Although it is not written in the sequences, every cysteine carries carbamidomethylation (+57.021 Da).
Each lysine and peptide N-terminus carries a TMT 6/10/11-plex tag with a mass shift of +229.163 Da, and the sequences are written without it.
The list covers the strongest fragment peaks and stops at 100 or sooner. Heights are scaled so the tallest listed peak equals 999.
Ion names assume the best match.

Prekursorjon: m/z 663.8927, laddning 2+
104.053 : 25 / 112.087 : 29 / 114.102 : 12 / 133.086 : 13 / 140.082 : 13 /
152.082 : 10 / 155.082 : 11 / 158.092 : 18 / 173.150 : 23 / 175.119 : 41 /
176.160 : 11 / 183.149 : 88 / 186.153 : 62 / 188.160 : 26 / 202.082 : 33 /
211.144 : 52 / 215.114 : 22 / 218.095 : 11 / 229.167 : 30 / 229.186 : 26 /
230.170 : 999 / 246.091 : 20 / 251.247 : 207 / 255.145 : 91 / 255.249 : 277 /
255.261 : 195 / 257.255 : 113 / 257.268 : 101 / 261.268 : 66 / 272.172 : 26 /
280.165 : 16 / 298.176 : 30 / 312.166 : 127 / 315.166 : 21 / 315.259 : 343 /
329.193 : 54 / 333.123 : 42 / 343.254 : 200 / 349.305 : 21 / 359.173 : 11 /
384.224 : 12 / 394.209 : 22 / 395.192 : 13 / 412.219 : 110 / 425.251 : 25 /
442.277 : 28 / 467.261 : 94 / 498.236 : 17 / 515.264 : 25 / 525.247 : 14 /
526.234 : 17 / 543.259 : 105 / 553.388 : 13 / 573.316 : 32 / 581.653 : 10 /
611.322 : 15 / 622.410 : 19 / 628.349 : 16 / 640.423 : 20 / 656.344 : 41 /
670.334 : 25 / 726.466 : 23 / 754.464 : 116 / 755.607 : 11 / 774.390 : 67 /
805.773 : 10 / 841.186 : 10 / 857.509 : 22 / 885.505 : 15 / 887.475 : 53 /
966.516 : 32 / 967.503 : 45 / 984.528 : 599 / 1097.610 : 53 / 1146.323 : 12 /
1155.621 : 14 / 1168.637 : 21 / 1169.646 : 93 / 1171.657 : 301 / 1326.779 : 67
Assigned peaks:
230.170: whole tag
984.528: y9
315.259: a1
343.254: b1
312.166: y3-NH3
754.464: b5
412.219: PLSN internal
543.259: PLSNM internal
255.145: y2-NH3
774.390: y7
1326.779: precursor
329.193: y3
887.475: y8
967.503: y9-NH3
333.123: SNM internal
656.344: PLSNML internal
175.119: y1
966.516: y9-H2O
573.316: y5
298.176: PLS internal
112.087: imm R-NH3
442.277: y4
272.172: y2
670.334: y6-NH3
425.251: y4-NH3
104.053: imm M
726.466: a5
857.509: a6
315.166: LSN internal
640.423: b4
622.410: b4-H2O
158.092: y1-NH3
280.165: PLS-H2O internal
885.505: b6
553.388: b3
359.173: NML internal
Candidate sequences:
  IPLSNMLGPR (0.99)
Modified residues: only the fixed ones; Monoisotopic mass: 1325.7692 Da; Mass error: +1.2 ppm; Bond coverage: 9 of 9; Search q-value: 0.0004; Order not shown by the fragments: none

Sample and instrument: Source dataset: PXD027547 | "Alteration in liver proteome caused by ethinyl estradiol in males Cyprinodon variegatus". Source organism: Cyprinodon variegatus. Sample conditions: run type: fraction series; material: liver; sex: male; TMT mix: 5 ethinyl estradiol 100 ng/L pools and 5 solvent control (DMSO) pools; time: 7 days exposure. Protein cleavage by trypsin. MS used: LTQ Orbitrap Elite.